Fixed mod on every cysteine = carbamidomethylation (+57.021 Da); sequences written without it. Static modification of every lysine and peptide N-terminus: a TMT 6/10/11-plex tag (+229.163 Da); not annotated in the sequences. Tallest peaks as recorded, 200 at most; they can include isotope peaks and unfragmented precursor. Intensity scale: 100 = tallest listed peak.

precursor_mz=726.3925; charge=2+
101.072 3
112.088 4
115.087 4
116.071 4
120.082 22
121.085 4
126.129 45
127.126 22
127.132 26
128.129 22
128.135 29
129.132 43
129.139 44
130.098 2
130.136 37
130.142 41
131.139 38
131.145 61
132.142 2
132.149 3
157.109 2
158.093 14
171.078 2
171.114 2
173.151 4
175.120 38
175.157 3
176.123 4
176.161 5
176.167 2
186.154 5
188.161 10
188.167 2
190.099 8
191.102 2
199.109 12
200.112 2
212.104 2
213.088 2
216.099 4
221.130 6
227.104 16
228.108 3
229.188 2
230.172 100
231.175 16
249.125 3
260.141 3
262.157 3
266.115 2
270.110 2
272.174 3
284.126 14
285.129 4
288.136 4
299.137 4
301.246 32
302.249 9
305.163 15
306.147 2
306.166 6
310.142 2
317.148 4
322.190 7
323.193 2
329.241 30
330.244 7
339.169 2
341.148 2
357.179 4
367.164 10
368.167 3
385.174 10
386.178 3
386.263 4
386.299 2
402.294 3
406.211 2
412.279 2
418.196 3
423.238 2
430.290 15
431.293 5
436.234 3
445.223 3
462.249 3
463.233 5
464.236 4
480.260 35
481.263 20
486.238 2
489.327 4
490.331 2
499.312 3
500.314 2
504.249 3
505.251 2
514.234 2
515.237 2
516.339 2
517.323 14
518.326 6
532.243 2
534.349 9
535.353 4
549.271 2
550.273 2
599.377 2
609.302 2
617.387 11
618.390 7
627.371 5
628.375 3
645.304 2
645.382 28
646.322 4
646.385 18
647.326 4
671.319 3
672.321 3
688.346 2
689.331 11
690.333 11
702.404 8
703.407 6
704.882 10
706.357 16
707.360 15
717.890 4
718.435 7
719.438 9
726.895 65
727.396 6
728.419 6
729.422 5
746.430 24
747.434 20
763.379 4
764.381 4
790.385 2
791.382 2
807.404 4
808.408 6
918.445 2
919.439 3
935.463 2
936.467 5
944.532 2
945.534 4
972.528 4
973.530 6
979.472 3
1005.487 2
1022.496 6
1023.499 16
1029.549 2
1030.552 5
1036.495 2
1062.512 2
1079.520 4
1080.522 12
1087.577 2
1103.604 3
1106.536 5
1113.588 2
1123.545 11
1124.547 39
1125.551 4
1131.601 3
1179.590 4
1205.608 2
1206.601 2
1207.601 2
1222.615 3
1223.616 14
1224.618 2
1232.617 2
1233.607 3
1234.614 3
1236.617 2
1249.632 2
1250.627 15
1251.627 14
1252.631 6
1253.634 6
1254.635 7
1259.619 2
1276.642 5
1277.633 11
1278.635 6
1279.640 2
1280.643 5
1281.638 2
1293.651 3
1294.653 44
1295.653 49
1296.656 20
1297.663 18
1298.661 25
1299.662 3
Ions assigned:
101.07  imm(Q)
112.09  imm(R-NH3)
120.08  imm(F)
121.09  imm(F) isotope
126.13  tag reporter
127.13  tag reporter
127.13  tag reporter
128.13  tag reporter
128.14  tag reporter
129.13  tag reporter
129.14  tag reporter
130.14  tag reporter
130.14  tag reporter
131.14  tag reporter
131.15  tag reporter
132.14  tag reporter isotope
132.15  tag reporter isotope
157.11  y1-H2O
158.09  y1-NH3
175.12  y1
176.12  y1 isotope
230.17  tag ion
231.18  tag ion isotope
266.12  internal PEG-H2O
284.13  internal PEG
285.13  internal PEG isotope
288.14  internal GTF-H2O
299.14  internal TSQ-H2O
301.25  a1
302.25  a1 isotope
305.16  y2-NH3
306.15  internal GTF
306.17  y2-NH3 isotope
317.15  internal TSQ
322.19  y2
323.19  y2 isotope
329.24  b1
330.24  b1 isotope
385.17  internal TPEG
386.18  internal TPEG isotope
402.29  a2
406.21  y3-NH3
412.28  b2-H2O
418.20  internal TSQT
423.24  y3
430.29  b2
431.29  b2 isotope
462.25  y4-H2O
463.23  y4-NH3
480.26  y4
481.26  y4 isotope
489.33  a3
490.33  a3 isotope
499.31  b3-H2O
517.32  b3
518.33  b3 isotope
532.24  internal PEGTF
609.30  y5
617.39  a4
618.39  a4 isotope
627.37  b4-H2O
628.38  b4-H2O isotope
645.38  b4
646.39  b4 isotope
688.35  y6-H2O
689.33  y6-NH3
706.36  y6
718.44  a5
728.42  b5-H2O
729.42  b5-H2O isotope
746.43  b5
747.43  b5 isotope
790.39  y7-NH3
791.38  y7-NH3 isotope
807.40  y7
918.45  y8-NH3
935.46  y8
944.53  a7
972.53  b7
1022.50  y9
1029.55  b8
1123.55  y10
Putative peptide: VTSQTPEGTFR
How sure: secure, 99%
Close rivals: n/a
Molecular formula: C60[13C]4H103N16[15N]O21; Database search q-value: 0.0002; Source protein: Chaperone protein ClpB (clpB, B8FXB9); Residues: 152-162; Species: Desulfitobacterium hafniense

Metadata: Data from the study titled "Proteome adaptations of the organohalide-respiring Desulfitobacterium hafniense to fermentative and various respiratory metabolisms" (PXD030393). Derived from Desulfitobacterium hafniense DCB-2. Digested with trypsin. How were the spectra acquired? On Orbitrap Fusion Lumos, using HCD.